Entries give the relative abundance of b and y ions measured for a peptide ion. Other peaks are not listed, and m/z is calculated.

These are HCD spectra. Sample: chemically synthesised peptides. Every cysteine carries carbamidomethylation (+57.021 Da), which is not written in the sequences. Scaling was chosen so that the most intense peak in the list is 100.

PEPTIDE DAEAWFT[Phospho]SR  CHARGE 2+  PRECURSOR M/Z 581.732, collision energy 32
175.119 16 y1
187.071 100 b2
262.151 46 y2
316.114 85 b3
387.151 26 b4
388.660 9 y5^2
443.165 9 y3
590.233 19 y4
776.313 57 y5
847.350 39 y6
976.392 9 y7

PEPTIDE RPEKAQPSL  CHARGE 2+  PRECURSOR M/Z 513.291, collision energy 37
132.102 4 y1
219.134 24 y2
254.161 16 b2
291.672 2 b5^2
316.187 57 y3
355.701 2 b6^2
383.204 25 b3
404.227 11 b7^2
447.743 9 b8^2
511.299 11 b4
582.336 25 b5
710.394 100 b6
869.473 1 y8
894.479 2 b8

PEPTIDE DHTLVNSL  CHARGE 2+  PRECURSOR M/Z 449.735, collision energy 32
110.071 7 imm H
132.102 69 y1
219.134 53 y2
253.093 72 b2
283.650 3 b5^2
333.177 3 y3
354.141 73 b3
384.188 3 b7^2
467.225 100 b4
566.293 75 b5
680.336 29 b6
767.368 9 b7

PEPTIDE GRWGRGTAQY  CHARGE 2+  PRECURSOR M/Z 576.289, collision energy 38
182.081 72 y1
214.130 49 b2
307.169 23 b5^2
310.140 15 y2
335.680 10 b6^2
381.177 3 y3
386.204 14 b7^2
400.209 13 b3
421.723 33 b8^2
457.231 13 b4
485.752 46 b9^2
547.778 5 y9^2
613.332 6 b5
695.347 8 y6
752.369 36 y7
842.438 18 b8
938.448 100 y8

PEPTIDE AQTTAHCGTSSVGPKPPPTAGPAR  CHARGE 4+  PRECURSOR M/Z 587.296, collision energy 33
172.108 9 y3^2
175.119 6 y1
200.103 53 b2
236.137 3 y5^2
301.151 5 b3
335.188 4 y7^2
343.209 13 y3
383.714 24 y8^2
400.230 26 y4
432.240 66 y9^2
471.267 28 y5
508.217 2 b10^2
572.315 15 y6
573.325 31 y12^2
622.859 12 y13^2
625.316 30 y19^3
625.972 14 b19^3
648.995 15 y20^3
649.651 8 b20^3
666.375 13 y14^2
669.368 31 y7
682.678 11 y21^3
709.891 15 y15^2
716.360 86 y22^3
742.352 2 b15^2
760.415 4 y16^2
766.421 36 y8
770.325 2 b7
788.926 22 y17^2
790.878 4 b16^2
863.473 100 y9
868.941 35 y18^2
928.394 3 b9
937.471 9 y19^2
972.989 5 y20^2
973.973 2 b20^2
991.568 3 y10
1015.426 2 b10
1088.621 3 y11
1102.458 3 b11
1145.643 5 y12

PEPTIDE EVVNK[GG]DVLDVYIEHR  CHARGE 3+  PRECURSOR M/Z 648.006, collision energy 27
175.119 30 y1
229.118 47 b2
277.656 11 y4^2
312.178 25 y2
328.187 11 b3
359.188 27 y5^2
408.722 18 y6^2
441.220 45 y3
442.230 10 b4
466.235 12 y7^2
522.777 13 y8^2
554.305 67 y4
563.791 6 b9^2
572.311 23 y9^2
629.825 24 y10^2
684.367 6 b5
717.368 100 y5
750.894 47 y11^2
751.398 25 b12^2
799.394 27 b6
807.915 58 y12^2
816.436 28 y6
857.450 69 y13^2
898.463 31 b7
931.463 58 y7
1011.547 7 b8
1044.547 24 y8
1126.574 10 b9
1258.643 10 y10

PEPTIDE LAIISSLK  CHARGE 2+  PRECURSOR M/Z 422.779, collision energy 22
147.113 2 y1
185.128 90 b2
260.197 2 y2
298.213 18 b3
330.718 32 y6^2
347.229 4 y3
366.237 2 y7^2
411.297 2 b4
434.261 29 y4
547.345 51 y5
660.429 100 y6
731.466 36 y7

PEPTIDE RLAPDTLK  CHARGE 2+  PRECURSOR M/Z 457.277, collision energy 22
147.113 58 y1
260.197 6 y2
327.682 4 b6^2
341.230 10 b3
361.245 76 y3
553.309 98 b5
573.324 4 y5
654.357 50 b6
757.445 6 y7
767.441 100 b7